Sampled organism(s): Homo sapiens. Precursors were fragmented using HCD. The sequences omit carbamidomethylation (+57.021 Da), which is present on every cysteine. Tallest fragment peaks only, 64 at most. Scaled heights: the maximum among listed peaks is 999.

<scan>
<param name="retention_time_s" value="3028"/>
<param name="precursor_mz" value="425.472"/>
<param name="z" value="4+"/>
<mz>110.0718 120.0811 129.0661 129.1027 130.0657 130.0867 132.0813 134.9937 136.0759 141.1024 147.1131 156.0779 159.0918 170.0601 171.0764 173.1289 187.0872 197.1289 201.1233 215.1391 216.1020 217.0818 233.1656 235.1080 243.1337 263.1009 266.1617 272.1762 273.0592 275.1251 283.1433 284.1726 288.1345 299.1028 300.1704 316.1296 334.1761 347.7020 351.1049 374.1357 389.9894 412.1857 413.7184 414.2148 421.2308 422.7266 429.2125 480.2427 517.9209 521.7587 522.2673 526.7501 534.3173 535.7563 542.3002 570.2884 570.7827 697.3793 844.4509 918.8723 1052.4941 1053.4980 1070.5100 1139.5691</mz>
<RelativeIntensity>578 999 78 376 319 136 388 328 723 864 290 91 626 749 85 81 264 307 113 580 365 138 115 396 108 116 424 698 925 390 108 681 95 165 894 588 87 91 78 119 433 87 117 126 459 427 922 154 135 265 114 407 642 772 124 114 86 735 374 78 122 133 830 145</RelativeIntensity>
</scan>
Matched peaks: y1 147.1131 | y2 284.1726 | y3 421.2308 | y4 534.3173 | y5 697.3793 | y6 844.4509 | y6 2+ 422.7266 | y7 2+ 480.2427 | b2 300.1704 | b3 429.2125 | b4 542.3002 | y1-H2O 129.1027 | y1-NH3 130.0867 | y2-H2O 266.1617 | y6-NH3 2+ 414.2148 | y8-H2O 2+ 521.7587 | y9-H2O 1139.5691 | y9-H2O 2+ 570.2884 | y9-NH3 2+ 570.7827 | a2 272.1762 | int. EL-CO 215.1391 | int. TD 217.0818 | int. DF-CO 235.1080 | int. EL 243.1337 | int. DF 263.1009 | int. HH 275.1251 | int. WE-CO 288.1345 | int. WE 316.1296 | immonium H 110.0718 | immonium F 120.0811 | immonium Y 136.0759 | immonium W 159.0918
Best match: LWELPTDFYLHHK
Conf.: 98%
Formula: C83H115N19O20 | Theoretical neutral mass: 1697.8566 Da | Backbone bonds with an ion: 10 of 12 | Precursor neutral mass: 1697.859 Da | Residues whose order the peaks leave open: L1-W2, P5-T6